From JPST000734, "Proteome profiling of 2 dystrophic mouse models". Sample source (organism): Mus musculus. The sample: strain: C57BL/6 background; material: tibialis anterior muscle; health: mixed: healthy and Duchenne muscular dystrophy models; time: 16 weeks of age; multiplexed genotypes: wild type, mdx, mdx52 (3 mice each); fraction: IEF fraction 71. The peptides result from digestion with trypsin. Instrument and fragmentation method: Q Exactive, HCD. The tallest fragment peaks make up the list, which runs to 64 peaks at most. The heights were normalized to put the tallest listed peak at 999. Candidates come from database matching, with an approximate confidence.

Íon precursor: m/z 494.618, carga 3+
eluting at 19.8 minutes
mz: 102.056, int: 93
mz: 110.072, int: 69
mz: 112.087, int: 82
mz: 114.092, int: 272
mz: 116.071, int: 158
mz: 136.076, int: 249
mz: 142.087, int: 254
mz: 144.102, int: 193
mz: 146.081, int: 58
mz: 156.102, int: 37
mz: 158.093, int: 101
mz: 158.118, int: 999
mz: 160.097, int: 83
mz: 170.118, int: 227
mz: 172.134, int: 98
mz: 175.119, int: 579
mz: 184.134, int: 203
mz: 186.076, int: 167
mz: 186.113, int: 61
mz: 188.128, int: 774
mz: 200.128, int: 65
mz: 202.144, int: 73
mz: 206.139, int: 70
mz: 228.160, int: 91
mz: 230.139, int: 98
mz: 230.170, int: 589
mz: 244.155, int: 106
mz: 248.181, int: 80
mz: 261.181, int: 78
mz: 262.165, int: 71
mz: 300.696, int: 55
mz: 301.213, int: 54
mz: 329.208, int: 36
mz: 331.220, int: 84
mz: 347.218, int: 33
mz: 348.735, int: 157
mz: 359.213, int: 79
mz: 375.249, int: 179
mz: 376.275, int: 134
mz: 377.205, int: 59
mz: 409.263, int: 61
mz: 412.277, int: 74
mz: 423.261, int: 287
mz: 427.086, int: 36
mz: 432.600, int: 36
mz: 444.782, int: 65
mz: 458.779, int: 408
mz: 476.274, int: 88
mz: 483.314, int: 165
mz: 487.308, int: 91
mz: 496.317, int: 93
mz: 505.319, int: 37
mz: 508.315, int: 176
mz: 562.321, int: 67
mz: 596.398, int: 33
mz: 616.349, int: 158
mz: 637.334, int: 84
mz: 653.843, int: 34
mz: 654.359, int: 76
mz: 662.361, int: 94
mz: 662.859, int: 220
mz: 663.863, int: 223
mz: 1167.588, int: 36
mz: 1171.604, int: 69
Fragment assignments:
y1 +R: 175.119
y5: 637.334
y7²⁺ +K(tmt)E: 562.321
b1 +(tmt)-E: 359.213
b3²⁺ +K(tmt)E: 423.261
b4²⁺ +A: 458.779
b5²⁺ +V: 508.315
y1-NH3: 158.093
a1: 331.220
immonium E: 102.056
immonium R-NH3: 112.087
immonium Y: 136.076
tag ion: 230.170
Proposed peptide: (tmt)-EK(tmt)EAVYER
Match confidence: good, 95%
Modified residues: a TMT 6/10/11-plex tag on the N-terminus and a TMT 6/10/11-plex tag on K2
Formula: C60[13C]8H110N14[15N]2O20
Theoretical neutral mass: 1480.8291 Da
Explained intensity: 30%
Cleavages seen: 5 of 7
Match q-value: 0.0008
Precursor neutral mass: 1480.832 Da
Residues whose order the peaks leave open: K2-E3, Y6-E7